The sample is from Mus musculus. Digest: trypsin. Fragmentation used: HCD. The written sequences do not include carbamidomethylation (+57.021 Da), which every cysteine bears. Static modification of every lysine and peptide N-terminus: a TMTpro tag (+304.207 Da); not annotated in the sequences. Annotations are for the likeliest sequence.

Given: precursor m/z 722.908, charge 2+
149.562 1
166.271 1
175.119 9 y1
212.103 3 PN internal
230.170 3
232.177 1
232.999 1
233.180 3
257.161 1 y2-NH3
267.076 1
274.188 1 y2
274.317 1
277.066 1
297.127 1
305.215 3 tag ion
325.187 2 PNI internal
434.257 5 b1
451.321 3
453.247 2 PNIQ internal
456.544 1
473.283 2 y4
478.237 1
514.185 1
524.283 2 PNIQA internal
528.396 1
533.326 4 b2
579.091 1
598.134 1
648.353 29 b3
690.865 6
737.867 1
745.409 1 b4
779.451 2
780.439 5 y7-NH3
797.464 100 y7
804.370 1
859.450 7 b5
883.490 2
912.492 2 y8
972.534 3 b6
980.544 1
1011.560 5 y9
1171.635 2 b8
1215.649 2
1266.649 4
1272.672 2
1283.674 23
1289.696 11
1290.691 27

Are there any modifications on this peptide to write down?
No, none.

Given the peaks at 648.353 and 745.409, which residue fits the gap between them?
The residue matching the gap of 97.056 is proline (P), residue mass 97.053.

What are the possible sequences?
EVDPNIQAVR
Conf.: near certain, 99%

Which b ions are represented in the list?
b1, b2, b3, b4, b5, b6 and b8.

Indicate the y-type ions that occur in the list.
y1, y2, y4, y7, y8 and y9.

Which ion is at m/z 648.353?
The ion observed at m/z 648.353 is b3. It represents the first 3 residues (EVD), charge 1+.